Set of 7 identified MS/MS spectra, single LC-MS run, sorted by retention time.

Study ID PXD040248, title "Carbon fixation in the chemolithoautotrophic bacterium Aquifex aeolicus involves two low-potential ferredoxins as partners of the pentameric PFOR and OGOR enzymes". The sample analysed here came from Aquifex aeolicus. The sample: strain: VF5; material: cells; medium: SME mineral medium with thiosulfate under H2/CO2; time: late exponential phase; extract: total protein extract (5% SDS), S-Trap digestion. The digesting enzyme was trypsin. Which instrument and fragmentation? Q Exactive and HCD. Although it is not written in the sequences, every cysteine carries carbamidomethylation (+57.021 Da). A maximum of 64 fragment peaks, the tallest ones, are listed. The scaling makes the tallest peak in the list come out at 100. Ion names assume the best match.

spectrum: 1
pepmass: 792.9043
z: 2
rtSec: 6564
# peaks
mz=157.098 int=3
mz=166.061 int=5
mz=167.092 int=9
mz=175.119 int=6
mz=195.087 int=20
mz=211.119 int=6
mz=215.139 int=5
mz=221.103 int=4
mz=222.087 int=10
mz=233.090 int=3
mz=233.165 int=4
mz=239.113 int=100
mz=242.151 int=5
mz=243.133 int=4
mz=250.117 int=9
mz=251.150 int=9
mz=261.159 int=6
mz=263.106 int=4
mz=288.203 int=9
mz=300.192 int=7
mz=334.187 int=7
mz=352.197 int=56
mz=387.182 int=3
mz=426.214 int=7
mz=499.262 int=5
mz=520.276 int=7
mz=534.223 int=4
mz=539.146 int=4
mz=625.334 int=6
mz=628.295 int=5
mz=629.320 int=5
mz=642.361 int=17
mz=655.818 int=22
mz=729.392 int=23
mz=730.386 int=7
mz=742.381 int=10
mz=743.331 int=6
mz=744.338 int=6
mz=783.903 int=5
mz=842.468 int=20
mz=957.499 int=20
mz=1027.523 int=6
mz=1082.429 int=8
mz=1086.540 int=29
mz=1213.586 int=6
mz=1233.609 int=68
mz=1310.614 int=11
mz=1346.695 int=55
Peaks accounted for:
175.119: y1 +R
288.203: y2 +L
642.361: y5 +PQE
729.392: y6 +S
842.468: y7 +L
957.499: y8 +D
1086.540: y9 +E
1233.609: y10 +F
1346.695: y11 +L
742.381: y12^2 +H
239.113: b2 +TH
352.197: b3 +L
499.262: b4 +F
743.331: b6 +ED
625.334: y5-NH3
221.103: b2-H2O
334.187: b3-H2O
211.119: a2
783.903: parent-H2O^2
215.139: internal EL-CO
233.165: internal LF-CO
243.133: internal EL
251.150: internal HL
261.159: internal LF
Peptide call: THLFEDLSPQELR
Probability correct: 99%
Molecular formula: C70H109N19O23
Precursor error: -0.2 ppm
Intensity explained: 73%
Measured neutral mass: 1583.794 Da

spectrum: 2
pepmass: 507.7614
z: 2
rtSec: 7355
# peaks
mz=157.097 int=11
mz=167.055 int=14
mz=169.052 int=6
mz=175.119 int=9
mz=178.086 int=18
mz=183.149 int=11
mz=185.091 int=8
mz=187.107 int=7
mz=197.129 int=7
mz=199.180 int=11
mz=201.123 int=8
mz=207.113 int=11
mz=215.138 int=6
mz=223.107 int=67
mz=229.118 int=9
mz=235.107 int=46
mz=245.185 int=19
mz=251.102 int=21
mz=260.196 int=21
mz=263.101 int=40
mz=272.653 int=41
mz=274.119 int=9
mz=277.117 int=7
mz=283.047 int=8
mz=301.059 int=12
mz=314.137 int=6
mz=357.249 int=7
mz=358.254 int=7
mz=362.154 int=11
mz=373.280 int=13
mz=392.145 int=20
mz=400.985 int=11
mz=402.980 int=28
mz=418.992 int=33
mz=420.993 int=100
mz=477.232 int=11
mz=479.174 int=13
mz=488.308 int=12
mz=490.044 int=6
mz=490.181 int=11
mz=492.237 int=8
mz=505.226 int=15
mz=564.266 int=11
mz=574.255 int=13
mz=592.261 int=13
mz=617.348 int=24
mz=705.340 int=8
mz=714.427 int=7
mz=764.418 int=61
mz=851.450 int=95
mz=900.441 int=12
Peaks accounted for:
260.196: y2 +IK
373.280: y3 +L
488.308: y4 +D
617.348: y5 +E
764.418: y6 +F
851.450: y7 +S
251.102: b2 +YS
223.107: a2
392.145: internal FED
479.174: internal SFED
505.226: internal FEDL
Peptide call: YSFEDLIK
Probability correct: 99%
Molecular formula: C48H71N9O15
Precursor error: +1.3 ppm
Intensity explained: 37%
Measured neutral mass: 1013.508 Da

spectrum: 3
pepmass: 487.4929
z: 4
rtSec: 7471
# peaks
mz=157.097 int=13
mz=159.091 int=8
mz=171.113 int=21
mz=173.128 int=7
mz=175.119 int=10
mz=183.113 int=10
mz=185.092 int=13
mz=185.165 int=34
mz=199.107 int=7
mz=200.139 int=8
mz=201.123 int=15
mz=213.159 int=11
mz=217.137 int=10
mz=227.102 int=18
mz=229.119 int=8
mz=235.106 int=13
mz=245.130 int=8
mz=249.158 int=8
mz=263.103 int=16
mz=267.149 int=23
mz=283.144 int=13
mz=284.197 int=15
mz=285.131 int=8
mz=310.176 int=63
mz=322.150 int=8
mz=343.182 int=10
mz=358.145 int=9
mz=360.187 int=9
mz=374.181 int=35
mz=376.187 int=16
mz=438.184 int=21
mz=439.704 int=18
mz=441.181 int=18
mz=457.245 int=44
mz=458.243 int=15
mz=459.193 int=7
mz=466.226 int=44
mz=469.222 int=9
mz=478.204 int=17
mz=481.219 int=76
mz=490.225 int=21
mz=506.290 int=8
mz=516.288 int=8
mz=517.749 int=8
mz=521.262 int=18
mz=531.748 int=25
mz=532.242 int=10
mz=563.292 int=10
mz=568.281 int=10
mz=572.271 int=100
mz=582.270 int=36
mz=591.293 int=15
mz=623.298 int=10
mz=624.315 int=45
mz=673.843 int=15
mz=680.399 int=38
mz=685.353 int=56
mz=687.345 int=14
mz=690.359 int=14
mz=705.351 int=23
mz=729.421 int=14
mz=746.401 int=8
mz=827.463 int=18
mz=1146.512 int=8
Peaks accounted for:
310.176: y2 +YK
457.245: y3 +F
572.271: y4 +D
685.353: y5 +L
343.182: y5^2
185.092: b2 +SP
322.150: b3 +H
469.222: b4 +F
568.281: b5 +V
705.351: b6 +H
466.226: b8^2 +PE
531.748: b9^2 +M
582.270: b10^2 +T
687.345: b6-H2O
157.097: a2
358.145: internal PEM
376.187: internal LDF
459.193: internal PEMT
521.262: internal HFVH
Peptide call: SPHFVHPEMTVLDFYK
Probability correct: 99%
Molecular formula: C92H131N21O24S
Precursor error: +1.5 ppm
Intensity explained: 42%
Measured neutral mass: 1945.942 Da

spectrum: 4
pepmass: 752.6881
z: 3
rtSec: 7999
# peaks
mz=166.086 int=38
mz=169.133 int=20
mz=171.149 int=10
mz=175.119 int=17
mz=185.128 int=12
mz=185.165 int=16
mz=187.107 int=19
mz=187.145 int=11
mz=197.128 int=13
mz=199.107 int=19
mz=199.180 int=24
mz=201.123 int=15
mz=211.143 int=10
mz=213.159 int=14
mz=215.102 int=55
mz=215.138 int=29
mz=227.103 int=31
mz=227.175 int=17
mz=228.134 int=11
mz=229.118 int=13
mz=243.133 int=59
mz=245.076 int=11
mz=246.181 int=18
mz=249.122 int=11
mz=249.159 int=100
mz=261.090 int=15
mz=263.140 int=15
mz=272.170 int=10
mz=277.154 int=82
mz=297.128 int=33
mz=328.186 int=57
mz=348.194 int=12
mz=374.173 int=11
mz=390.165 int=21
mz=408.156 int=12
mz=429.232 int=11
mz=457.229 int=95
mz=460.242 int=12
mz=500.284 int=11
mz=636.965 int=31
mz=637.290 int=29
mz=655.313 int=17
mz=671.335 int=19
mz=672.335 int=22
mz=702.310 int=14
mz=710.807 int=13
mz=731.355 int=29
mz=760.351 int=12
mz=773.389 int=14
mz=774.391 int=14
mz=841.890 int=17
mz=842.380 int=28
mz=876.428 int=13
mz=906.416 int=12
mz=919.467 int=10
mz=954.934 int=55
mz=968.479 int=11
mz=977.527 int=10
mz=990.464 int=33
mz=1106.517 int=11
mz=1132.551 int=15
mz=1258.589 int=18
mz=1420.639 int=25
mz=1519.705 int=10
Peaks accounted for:
246.181: y2 +VK
968.479: y8
1420.639: y12
1519.705: y13 +V
760.351: y13^2
841.890: y14^2 +Y
906.416: y15^2 +E
954.934: y16^2 +P
636.965: y16^3
990.464: y17^2 +A
277.154: b2 +YL
348.194: b3 +A
702.310: y12-NH3^2
249.159: a2
390.165: internal PEY
Peptide call: YLAPEYVGEEHYEVAMEVK
Probability correct: 90%
Molecular formula: C103H150N22O33S
Precursor error: -1.4 ppm
Intensity explained: 31%
Measured neutral mass: 2255.042 Da

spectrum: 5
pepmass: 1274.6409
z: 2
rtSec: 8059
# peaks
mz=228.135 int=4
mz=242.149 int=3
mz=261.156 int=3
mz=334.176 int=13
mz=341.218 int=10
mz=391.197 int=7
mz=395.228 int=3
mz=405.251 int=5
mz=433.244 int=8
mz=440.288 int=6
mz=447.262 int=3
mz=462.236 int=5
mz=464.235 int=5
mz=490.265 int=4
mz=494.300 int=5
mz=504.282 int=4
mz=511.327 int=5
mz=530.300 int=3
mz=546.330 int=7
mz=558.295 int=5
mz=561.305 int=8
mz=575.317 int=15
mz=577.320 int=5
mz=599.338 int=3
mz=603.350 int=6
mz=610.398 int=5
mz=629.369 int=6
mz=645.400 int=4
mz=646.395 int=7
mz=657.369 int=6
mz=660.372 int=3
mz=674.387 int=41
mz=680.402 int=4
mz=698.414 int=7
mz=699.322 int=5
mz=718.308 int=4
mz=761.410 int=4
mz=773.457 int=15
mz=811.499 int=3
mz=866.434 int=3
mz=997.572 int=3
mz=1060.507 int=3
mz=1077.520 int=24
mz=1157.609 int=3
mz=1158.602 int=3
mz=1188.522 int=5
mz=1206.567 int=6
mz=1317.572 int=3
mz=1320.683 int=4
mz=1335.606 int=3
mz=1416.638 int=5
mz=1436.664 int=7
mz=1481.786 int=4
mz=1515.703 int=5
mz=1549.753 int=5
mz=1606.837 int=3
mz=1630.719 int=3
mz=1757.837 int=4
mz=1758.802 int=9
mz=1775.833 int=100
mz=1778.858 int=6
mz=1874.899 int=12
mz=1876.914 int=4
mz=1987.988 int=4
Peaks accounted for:
261.156: y2 +NK
866.434: y7
1077.520: y9 +PN
1206.567: y10 +E
1335.606: y11 +E
1436.664: y12 +T
1549.753: y13 +I
1775.833: y15 +PE
1874.899: y16 +V
1987.988: y17 +L
334.176: b3 +VAY
433.244: b4 +V
561.305: b5 +Q
674.387: b6 +L
773.457: b7 +V
1060.507: y9-NH3
1757.837: y15-H2O
1758.802: y15-NH3
657.369: b6-NH3
405.251: a4
646.395: a6
228.135: internal VQ
242.149: internal QL
341.218: internal VQL
391.197: internal YVQ
440.288: internal VQLV
462.236: internal AYVQ
504.282: internal YVQL
699.322: internal PEITEE
718.308: internal PNYDEV
Peptide call: VAYVQLVPEITEEPNYDEVVNK
Probability correct: 99%
Molecular formula: C115H178N26O39
Precursor error: -2.8 ppm
Intensity explained: 68%
Measured neutral mass: 2547.267 Da

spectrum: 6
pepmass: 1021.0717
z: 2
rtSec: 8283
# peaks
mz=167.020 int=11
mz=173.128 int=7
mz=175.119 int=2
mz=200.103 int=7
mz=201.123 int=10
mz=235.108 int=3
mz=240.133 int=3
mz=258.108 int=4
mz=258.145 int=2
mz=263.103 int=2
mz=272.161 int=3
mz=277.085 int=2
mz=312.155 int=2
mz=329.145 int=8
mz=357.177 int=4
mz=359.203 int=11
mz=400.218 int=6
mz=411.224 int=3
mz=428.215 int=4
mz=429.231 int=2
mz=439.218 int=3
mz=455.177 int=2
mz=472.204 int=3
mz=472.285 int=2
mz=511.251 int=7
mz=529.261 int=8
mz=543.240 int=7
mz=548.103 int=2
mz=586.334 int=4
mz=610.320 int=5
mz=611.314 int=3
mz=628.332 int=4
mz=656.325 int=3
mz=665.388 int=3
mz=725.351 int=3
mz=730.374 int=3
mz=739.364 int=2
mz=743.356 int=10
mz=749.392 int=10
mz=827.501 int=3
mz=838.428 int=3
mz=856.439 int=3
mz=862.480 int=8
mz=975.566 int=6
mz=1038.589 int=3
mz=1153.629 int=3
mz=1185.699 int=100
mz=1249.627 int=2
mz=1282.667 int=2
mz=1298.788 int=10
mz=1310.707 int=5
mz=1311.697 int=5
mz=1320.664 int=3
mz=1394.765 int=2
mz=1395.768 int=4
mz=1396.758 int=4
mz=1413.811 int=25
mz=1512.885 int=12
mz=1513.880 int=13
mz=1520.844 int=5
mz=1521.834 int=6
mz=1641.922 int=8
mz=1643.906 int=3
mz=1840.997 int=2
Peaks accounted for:
175.119: y1 +R
359.203: y3 +PS
472.285: y4 +I
586.334: y5 +N
749.392: y6 +Y
862.480: y7 +I
975.566: y8 +I
1185.699: y10 +PI
1298.788: y11 +I
1413.811: y12 +D
1512.885: y13 +V
1641.922: y14 +E
1840.997: y16 +AQ
201.123: b2 +TV
272.161: b3 +A
400.218: b4 +Q
529.261: b5 +E
628.332: b6 +V
743.356: b7 +D
856.439: b8 +I
511.251: b5-H2O
610.320: b6-H2O
725.351: b7-H2O
838.428: b8-H2O
173.128: a2
200.103: internal AQ
258.108: internal QE
329.145: internal AQE
357.177: internal QEV
428.215: internal VAQE
472.204: internal QEVD
1513.880: y13+i
Peptide call: TVAQEVDIPIIIYNIPSR
Probability correct: 99%
Molecular formula: C93H153N23O28
Precursor error: +1.6 ppm
Intensity explained: 74%
Measured neutral mass: 2040.129 Da

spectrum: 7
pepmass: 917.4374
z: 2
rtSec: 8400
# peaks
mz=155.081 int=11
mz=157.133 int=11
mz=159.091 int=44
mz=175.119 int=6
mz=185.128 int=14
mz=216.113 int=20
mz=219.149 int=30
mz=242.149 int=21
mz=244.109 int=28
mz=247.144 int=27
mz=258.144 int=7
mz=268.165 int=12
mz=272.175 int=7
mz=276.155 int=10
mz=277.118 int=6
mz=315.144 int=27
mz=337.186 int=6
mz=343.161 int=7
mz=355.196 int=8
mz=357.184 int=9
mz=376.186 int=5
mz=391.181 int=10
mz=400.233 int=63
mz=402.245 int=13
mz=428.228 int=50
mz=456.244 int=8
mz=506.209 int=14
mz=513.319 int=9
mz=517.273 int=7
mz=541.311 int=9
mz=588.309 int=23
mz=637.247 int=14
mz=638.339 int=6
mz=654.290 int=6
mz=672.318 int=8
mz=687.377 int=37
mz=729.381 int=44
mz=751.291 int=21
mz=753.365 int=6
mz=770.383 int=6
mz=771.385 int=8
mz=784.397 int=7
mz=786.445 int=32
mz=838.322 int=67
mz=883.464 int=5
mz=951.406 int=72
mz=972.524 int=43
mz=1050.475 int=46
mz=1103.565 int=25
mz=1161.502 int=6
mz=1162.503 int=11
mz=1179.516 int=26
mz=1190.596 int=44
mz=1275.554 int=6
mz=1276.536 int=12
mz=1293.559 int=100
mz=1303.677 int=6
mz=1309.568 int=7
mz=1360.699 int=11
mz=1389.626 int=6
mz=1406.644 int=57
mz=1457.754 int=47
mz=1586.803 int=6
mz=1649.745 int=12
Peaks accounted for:
276.155: y2 +EK
391.181: y3 +D
506.209: y4 +D
637.247: y5 +M
751.291: y6 +N
838.322: y7 +S
951.406: y8 +L
1050.475: y9 +V
1179.516: y10 +E
1293.559: y11 +N
1406.644: y12 +I
1649.745: y14 +GW
185.128: b2 +IA
242.149: b3 +G
428.228: b4 +W
541.311: b5 +I
784.397: b7 +NE
883.464: b8 +V
258.144: y2-H2O
1161.502: y10-H2O
1275.554: y11-H2O
1276.536: y11-NH3
1389.626: y12-NH3
157.133: a2
400.233: a4
513.319: a5
216.113: internal GW-CO
244.109: internal GW
315.144: internal AGW
343.161: internal NEV
456.244: internal INEV
159.091: W immonium
Peptide call: IAGWINEVLSNMDDEK
Probability correct: 99%
Molecular formula: C79H124N20O28S
Precursor error: -0.7 ppm
Intensity explained: 61%
Measured neutral mass: 1832.860 Da
Further peaks fit a co-eluting peptide: VFEPGLSMWVVADNIR, 2+, precursor 916.97. Ions: y1 175.119, b2 247.144, b3 376.186, y3 402.245, y4 517.273, y5 588.309, y6 687.377, y7 786.445, y8 972.524, y9 1103.565, y10 1190.596, y11 1303.677, y12 1360.699, y13 1457.754, y14 1586.803